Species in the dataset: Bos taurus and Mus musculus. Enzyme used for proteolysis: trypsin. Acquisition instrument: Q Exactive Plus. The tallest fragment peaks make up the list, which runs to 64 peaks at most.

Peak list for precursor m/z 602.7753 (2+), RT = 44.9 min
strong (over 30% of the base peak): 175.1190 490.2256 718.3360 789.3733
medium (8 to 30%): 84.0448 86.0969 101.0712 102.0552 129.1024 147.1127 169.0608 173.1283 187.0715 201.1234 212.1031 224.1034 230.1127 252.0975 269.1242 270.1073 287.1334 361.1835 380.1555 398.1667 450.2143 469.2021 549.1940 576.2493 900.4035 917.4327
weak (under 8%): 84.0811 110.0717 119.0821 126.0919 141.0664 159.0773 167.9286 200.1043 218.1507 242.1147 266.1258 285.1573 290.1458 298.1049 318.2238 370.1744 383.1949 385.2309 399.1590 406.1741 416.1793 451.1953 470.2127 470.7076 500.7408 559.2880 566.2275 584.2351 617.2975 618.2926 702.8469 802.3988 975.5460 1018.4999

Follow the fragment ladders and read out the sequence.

The precursor m/z of 602.7753 at charge 2+ translates to a neutral mass of 1203.536 Da.

Stepping through the y ions from the C-terminus, beginning from water plus a proton (19.018):
y1 175.1190: +156.1012 = R
y2 290.1458: +115.0268 = D
y3 361.1835: +71.0377 = A
y4 490.2256: +129.0421 = E
y6 718.3360: +228.1104 = a gap that could be D + L/I, or E + V, or M + P
y7 789.3733: +71.0373 = A
y8 917.4327: +128.0594 = Q
Beyond the last y ion, up to the whole peptide (MH+): 287.11 = a gap that could be T + W

In the b series, reading runs from the N-terminus and begins at a proton (1.007):
b(n) 187.0715: +186.0642 = a gap that could be W, or A + D, or E + G
b(n) 416.1793: +229.1078 = a gap that could be Q + T

Between the cleavages of b 187.0715 and y 917.4327, by the precursor mass: 101.05 = T

These singly charged ions give only part of the sequence: [186.0642]TQA[228.1104]EADR.

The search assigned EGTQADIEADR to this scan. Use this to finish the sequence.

The gap of 186.0642 is EG, calculated 186.064.
The gap of 228.1104 is DI, calculated 228.111.
Peptide mass: 1203.537 Da (calculated).

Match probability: 99%
Marked peaks: immonium E-H2O (84.0448); immonium L/I (86.0969); immonium Q (101.0712); a1 (102.0552); a2 (159.0773); b2-H2O (169.0608); y1 (175.1190); b2 (187.0715); int QA (200.1043); int TQ-H2O (212.1031); int TQ (230.1127); int GTQ-H2O (269.1242); b3-H2O (270.1073); int GTQ (287.1334); y2 (290.1458); y3 (361.1835); b4-H2O (398.1667); b4 (416.1793); y8-H2O++ (450.2143); b5-H2O (469.2021); y4 (490.2256); y9-H2O++ (500.7408); b6-H2O (584.2351); y6 (718.3360); y7 (789.3733); y8-NH3 (900.4035); y8 (917.4327)